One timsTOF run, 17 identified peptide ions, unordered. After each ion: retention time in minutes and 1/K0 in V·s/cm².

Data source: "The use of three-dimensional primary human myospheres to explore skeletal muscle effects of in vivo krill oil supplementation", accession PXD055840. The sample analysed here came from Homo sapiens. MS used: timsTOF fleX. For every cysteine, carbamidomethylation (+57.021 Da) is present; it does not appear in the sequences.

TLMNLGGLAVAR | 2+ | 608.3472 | 32.3 min | 0.916
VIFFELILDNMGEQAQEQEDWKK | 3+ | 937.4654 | 42.0 min | 1.105
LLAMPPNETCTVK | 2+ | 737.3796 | 24.2 min | 0.974
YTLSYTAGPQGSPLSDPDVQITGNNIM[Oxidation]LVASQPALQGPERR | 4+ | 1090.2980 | 35.0 min | 1.156
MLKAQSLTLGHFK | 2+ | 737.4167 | 25.9 min | 1.006
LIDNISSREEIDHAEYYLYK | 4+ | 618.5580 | 28.9 min | 0.878
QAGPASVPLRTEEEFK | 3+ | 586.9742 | 21.3 min | 0.896
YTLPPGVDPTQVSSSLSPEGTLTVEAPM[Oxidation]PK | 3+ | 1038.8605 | 34.9 min | 1.145
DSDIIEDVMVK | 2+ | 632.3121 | 33.0 min | 0.884
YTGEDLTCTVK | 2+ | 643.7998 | 17.6 min | 0.897
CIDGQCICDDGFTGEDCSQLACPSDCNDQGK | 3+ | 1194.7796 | 26.0 min | 1.058
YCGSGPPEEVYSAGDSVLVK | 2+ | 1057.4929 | 28.0 min | 1.167
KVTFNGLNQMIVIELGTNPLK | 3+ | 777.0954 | 40.5 min | 0.986
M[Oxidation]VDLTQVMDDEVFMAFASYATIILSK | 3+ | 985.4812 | 42.2 min | 1.138
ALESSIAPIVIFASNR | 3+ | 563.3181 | 39.2 min | 0.853
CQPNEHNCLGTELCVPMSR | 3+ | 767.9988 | 24.3 min | 0.872
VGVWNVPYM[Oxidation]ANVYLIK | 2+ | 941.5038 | 37.3 min | 1.112